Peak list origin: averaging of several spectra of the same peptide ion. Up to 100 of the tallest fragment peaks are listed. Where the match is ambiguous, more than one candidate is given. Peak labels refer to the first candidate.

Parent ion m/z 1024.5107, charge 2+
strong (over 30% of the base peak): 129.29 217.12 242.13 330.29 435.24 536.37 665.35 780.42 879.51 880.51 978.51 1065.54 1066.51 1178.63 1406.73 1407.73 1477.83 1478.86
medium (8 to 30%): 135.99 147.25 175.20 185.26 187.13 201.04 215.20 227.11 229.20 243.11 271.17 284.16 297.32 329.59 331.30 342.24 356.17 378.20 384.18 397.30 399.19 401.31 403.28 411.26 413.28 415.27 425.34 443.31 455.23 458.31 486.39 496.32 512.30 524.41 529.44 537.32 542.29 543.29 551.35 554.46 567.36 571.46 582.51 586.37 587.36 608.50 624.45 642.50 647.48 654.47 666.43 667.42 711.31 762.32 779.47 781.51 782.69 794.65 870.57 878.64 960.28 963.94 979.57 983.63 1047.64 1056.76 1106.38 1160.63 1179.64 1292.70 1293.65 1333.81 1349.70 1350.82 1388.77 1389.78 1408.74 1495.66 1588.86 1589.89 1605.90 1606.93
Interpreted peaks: 147.25 (y1+) | 378.20 (y4+) | 435.24 (y5+) | 536.37 (y6+) | 665.35 (y7+) | 780.42 (y8+) | 879.51 (y9+) | 978.51 (y10+) | 1065.54 (y11+) | 1178.63 (y12+) | 1292.70 (y13+) | 1349.70 (y14+) | 1406.73 (y15+) | 1477.83 (y16+) | 1605.90 (y17+) | 217.12 (b2+) | 330.29 (b3+) | 443.31 (b4+) | 571.46 (b5+) | 642.50 (b6+) | 870.57 (b9+) | 983.63 (b10+) | 1160.63 (y12-H2O+) | 425.34 (b4-H2O+) | 624.45 (b6-H2O+) | 415.27 (a4+) | 537.32 (y6+ isotope) | 666.43 (y7+ isotope) | 781.51 (y8+ isotope) | 880.51 (y9+ isotope) | 979.57 (y10+ isotope) | 1179.64 (y12+ isotope) | 1293.65 (y13+ isotope) | 1350.82 (y14+ isotope) | 1407.73 (y15+ isotope) | 1478.86 (y16+ isotope)
Sequence: TDLLQAGGNLSVVDETGGSSK
ID confidence: very strong, 99%
Modified residues: none; Molecular formula: C84H142N24O35; Matched intensity: 54%; Backbone bonds with an ion: 17 of 20

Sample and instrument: The sample under study is from Zea mays. Fragmented using HCD. Fragment m/z values are accurate only to about 0.5.